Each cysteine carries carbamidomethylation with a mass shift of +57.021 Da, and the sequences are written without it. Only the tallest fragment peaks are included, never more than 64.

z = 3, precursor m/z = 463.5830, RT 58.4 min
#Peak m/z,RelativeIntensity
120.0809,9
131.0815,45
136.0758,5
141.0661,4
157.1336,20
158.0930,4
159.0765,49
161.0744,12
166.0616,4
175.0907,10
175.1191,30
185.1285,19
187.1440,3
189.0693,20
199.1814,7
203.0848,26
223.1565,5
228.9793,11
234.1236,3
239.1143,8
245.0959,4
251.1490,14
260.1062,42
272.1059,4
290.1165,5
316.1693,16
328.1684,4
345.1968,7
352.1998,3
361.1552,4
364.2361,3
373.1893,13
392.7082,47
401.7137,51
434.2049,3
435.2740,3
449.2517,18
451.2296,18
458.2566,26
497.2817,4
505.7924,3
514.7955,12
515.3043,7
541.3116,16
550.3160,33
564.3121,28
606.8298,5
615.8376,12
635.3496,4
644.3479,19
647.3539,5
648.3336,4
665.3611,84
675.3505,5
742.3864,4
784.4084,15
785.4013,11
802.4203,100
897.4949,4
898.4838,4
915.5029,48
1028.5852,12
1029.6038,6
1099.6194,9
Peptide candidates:
1. TGMALLHTLFER: very high
Formula: C62H101N17O17S; Intensity explained: 91%; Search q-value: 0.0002; Neutral mass: 1387.727 Da; Order taken from the database: F10-E11
Fragment annotation:
immonium F	120.0809
a2	131.0815
b2-H2O	141.0661
int(AL-CO)	157.1336
y1-NH3	158.0930
b2	159.0765
int(GM-CO)	161.0744
int(MA-CO)	175.0907
y1	175.1191
int(AL)	185.1285
int(GM)	189.0693
int(MA)	203.0848
int(LH-CO)	223.1565
int(HT)	239.1143
int(LH)	251.1490
int(GMA)	260.1062
b3-H2O	272.1059
b3	290.1165
int(MAL)	316.1693
int(LHT)	352.1998
b4	361.1552
int(LLH)	364.2361
int(GMAL)	373.1893
y6-H2O^2	392.7082
y6^2	401.7137
y3-NH3	434.2049
int(ALLH)	435.2740
y7-H2O^2	449.2517
y3	451.2296
y7^2	458.2566
y8-H2O^2	505.7924
y8^2	514.7955
y9-H2O^2	541.3116
y9^2	550.3160
y4	564.3121
y10-H2O^2	606.8298
y10^2	615.8376
y11^2	644.3479
y5-H2O	647.3539
y5-NH3	648.3336
y5	665.3611
y6-H2O	784.4084
y6	802.4203
y7-H2O	897.4949
y7-NH3	898.4838
y7	915.5029
y8	1028.5852
y9	1099.6194

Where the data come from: The proteins were cleaved with trypsin. Instrument: Orbitrap Exploris 480 (fragmentation by HCD).